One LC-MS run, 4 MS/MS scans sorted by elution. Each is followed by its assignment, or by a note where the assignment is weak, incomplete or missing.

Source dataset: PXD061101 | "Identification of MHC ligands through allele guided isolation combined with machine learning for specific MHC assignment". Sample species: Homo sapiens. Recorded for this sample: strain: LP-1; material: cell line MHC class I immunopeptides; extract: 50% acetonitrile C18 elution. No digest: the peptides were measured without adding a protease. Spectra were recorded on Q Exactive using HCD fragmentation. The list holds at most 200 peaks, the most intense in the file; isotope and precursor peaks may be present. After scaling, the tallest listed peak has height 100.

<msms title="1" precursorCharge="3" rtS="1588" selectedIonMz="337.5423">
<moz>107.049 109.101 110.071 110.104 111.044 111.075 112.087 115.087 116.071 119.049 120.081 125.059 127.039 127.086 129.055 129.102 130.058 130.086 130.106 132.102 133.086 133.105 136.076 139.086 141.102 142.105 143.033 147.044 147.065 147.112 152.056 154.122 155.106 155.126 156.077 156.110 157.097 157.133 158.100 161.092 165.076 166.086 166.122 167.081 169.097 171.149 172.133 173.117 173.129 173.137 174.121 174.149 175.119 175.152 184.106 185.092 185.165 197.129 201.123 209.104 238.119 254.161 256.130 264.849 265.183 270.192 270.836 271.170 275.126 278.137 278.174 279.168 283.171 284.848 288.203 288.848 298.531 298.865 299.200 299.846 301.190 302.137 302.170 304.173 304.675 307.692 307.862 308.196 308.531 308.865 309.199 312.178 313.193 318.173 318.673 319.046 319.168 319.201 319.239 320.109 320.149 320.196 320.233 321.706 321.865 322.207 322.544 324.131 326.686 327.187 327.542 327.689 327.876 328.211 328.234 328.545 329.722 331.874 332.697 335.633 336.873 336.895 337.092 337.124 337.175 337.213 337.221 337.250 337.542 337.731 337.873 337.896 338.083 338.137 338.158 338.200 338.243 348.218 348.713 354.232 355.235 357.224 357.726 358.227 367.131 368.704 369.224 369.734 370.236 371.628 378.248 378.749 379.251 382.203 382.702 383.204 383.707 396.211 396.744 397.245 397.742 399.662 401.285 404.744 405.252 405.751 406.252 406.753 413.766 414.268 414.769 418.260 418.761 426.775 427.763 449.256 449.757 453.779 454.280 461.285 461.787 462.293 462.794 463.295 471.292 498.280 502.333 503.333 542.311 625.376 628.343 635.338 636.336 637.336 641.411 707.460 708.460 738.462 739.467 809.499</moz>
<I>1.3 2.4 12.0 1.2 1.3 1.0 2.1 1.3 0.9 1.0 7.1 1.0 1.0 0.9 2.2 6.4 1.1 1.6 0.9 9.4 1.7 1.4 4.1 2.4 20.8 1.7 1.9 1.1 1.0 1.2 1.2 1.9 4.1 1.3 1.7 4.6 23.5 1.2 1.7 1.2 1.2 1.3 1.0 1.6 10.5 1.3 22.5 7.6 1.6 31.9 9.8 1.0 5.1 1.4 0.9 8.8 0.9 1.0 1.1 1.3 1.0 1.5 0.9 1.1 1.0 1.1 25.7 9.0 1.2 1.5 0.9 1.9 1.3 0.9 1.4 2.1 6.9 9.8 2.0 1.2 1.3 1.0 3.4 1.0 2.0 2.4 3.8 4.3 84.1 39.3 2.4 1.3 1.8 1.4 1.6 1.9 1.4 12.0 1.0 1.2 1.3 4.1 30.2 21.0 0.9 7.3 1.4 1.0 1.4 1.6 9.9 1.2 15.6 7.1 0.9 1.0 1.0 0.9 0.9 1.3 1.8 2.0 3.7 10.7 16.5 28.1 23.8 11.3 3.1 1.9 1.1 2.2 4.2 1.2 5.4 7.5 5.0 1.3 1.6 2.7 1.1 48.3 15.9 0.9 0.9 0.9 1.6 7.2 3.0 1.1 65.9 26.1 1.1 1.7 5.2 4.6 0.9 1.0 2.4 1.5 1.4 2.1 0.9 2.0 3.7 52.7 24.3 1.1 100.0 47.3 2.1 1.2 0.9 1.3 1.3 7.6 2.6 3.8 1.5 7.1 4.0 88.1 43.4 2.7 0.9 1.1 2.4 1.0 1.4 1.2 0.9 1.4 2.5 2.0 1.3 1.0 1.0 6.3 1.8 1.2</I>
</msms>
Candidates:
1. SPAPRTIRI | 0.98
Mods: none | Precursor error: +1.8 ppm | Observed mass: 1009.605 Da | Order not fixed by the main ion series: none
Fragment annotation: 132.102 = y1, 288.203 = y2, 401.285 = y3, 502.333 = y4, 329.722 = y5++, 378.248 = y6++, 413.766 = y7++, 462.293 = y8++, 308.531 = y8+++, 185.092 = b2, 256.130 = b3, 270.192 = y2-H2O, 641.411 = y5-NH3, 738.462 = y6-NH3, 369.734 = y6-NH3++, 809.499 = y7-NH3, 405.252 = y7-NH3++, 453.779 = y8-NH3++, 167.081 = b2-H2O, 238.119 = b3-H2O, 157.097 = a2, 337.542 = precursor+++, 112.087 = Imm-R-NH3, 133.105 = y1 M+1, 158.100 = a2 M+1, 308.865 = y8+++ M+1, 309.199 = y8+++ M+2, 337.873 = precursor+++ M+1, 370.236 = y6-NH3++ M+1, 378.749 = y6++ M+1, 379.251 = y6++ M+2, 414.268 = y7++ M+1, 414.769 = y7++ M+2, 454.280 = y8-NH3++ M+1, 462.794 = y8++ M+1, 463.295 = y8++ M+2, 503.333 = y4 M+1, 739.467 = y6-NH3 M+1

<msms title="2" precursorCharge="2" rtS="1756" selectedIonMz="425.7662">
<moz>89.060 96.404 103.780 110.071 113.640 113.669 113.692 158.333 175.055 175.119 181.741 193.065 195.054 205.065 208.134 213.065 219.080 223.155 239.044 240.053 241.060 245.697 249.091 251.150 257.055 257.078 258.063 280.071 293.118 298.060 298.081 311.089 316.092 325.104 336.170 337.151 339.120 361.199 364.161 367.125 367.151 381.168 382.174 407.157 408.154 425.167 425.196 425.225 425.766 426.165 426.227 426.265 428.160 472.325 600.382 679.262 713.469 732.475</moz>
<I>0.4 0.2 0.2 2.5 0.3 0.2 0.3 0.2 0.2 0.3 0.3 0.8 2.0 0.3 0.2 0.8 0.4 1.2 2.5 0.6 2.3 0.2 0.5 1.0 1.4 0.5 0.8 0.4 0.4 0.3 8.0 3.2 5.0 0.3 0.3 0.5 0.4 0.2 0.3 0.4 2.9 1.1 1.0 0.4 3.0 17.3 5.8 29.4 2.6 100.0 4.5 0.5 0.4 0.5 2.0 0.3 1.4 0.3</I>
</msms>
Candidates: no peptide assigned
Observed mass: 849.518 Da

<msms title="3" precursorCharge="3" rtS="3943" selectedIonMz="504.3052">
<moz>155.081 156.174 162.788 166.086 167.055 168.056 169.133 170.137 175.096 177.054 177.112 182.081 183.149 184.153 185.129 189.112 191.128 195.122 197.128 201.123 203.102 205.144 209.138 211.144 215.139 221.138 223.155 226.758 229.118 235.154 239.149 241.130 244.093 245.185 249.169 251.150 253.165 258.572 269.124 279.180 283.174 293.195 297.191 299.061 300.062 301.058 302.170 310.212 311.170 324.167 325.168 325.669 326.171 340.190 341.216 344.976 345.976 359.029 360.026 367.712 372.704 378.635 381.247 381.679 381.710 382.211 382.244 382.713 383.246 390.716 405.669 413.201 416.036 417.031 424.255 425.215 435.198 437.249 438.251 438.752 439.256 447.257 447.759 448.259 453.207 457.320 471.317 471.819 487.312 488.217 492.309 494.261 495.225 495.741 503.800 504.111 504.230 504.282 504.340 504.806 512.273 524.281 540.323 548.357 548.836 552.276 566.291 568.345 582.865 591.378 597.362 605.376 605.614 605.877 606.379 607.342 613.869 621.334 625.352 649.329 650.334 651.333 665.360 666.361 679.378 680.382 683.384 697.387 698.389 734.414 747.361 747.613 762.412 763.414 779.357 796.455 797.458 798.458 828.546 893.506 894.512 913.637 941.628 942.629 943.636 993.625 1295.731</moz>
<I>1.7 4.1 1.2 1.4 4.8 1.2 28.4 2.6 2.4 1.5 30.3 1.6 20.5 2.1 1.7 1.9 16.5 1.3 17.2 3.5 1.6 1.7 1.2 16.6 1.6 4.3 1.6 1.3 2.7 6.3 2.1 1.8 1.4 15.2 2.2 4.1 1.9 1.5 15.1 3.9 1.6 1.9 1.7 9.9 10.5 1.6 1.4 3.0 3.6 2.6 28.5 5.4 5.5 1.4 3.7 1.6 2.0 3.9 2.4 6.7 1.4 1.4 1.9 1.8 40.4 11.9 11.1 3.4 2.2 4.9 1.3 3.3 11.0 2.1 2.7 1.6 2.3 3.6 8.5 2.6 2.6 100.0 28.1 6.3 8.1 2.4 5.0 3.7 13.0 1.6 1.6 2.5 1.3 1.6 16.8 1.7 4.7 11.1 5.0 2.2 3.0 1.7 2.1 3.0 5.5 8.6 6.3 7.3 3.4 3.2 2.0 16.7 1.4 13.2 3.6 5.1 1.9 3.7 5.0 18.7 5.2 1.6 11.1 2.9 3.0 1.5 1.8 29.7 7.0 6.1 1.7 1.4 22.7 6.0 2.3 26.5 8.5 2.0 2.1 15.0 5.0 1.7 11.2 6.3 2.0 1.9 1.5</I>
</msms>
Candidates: unknown
Observed mass: 1509.894 Da

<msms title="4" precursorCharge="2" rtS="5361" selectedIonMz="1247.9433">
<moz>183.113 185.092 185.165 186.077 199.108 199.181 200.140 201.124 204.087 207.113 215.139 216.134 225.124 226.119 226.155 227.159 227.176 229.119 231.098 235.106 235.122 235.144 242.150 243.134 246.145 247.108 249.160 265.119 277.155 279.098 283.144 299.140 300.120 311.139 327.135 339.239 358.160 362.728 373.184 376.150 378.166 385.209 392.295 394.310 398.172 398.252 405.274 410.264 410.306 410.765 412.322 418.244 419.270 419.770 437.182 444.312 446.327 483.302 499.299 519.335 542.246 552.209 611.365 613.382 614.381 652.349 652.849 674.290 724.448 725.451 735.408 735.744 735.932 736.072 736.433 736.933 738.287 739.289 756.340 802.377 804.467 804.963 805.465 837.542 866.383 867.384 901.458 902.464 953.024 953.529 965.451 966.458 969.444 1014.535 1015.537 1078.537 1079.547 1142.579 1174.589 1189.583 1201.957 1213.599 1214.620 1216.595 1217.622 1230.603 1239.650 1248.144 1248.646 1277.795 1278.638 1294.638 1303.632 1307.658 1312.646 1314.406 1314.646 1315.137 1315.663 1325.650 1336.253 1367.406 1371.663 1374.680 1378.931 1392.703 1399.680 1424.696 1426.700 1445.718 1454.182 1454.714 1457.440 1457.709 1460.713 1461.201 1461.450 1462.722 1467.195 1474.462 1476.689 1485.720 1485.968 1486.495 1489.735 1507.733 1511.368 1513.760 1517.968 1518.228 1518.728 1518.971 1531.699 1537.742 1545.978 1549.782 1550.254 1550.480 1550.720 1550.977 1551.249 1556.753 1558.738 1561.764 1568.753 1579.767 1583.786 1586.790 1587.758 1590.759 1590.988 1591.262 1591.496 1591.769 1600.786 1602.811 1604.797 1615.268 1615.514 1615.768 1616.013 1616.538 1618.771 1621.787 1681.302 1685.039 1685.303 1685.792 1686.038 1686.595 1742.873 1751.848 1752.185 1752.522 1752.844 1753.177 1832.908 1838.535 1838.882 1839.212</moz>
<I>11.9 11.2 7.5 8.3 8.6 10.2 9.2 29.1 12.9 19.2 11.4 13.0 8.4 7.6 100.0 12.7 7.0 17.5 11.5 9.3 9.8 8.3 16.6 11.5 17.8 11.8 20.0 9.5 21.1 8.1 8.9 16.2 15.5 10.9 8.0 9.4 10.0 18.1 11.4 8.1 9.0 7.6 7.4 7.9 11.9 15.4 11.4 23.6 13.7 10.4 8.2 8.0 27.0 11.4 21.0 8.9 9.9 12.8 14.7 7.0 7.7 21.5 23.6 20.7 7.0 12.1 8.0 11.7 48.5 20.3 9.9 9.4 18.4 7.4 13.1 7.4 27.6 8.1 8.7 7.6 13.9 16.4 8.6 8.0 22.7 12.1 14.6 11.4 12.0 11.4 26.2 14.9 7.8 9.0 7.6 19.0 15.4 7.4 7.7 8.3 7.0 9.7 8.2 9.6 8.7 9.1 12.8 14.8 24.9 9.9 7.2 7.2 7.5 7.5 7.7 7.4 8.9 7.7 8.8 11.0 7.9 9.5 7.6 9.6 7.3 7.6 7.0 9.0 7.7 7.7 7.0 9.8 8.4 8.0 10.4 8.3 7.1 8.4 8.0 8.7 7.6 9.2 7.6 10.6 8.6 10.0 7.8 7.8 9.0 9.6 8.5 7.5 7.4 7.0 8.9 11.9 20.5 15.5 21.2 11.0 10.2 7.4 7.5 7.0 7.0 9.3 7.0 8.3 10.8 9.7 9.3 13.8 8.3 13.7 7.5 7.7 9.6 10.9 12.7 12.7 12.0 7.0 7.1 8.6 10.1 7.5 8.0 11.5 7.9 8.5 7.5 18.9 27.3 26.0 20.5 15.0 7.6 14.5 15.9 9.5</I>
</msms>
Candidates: no confident match
Observed mass: 2493.872 Da